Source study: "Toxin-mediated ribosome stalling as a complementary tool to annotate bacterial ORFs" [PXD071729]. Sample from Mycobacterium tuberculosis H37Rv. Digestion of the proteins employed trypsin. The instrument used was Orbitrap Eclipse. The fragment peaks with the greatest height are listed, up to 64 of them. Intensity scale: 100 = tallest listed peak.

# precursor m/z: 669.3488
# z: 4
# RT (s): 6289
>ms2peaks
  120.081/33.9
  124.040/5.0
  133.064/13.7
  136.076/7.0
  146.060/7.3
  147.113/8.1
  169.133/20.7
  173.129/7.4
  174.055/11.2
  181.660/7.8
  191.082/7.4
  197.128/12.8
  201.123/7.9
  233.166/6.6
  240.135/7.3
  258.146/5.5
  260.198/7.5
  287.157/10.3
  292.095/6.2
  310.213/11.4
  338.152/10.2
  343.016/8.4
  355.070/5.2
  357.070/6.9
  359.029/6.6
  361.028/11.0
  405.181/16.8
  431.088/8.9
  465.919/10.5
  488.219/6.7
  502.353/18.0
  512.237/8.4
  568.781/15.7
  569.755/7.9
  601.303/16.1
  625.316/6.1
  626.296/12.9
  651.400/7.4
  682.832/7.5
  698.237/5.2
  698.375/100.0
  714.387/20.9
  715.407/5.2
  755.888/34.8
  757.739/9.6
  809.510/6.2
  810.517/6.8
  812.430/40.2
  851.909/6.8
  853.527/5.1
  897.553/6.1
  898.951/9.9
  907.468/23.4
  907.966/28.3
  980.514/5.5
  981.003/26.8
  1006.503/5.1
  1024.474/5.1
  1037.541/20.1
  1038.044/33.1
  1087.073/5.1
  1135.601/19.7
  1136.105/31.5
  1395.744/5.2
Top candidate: ISGM(ox)PVLFW(kyn)LDPYRPHENELIK
Est. probability: 90%
Chemical formula: C124H188N30O34S
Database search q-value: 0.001
Protein: Isocitrate dehydrogenase [NADP] 2 (icd-2, O53611)
Observed mass: 2673.366 Da
Residues whose order the peaks leave open: I1-S2, P12-L20
What each peak is:
147.11,y1
260.20,y2
1395.74,y11
698.38,y11^2
465.92,y11^3
755.89,y12^2
812.43,y13^2
907.47,y14^2
981.00,y15^2
1037.54,y16^2
1087.07,y17^2
201.12,b2
258.15,b3
405.18,b4
601.30,b6
714.39,b7
898.95,y14-17^2
240.14,b3-18
173.13,a2
169.13,int. PV-28
197.13,int. PV
292.10,int. SGM(ox)
310.21,int. PVL
338.15,int. FW(kyn)
120.08,imm F
136.08,imm Y
907.97,y14^2+i
1038.04,y16^2+i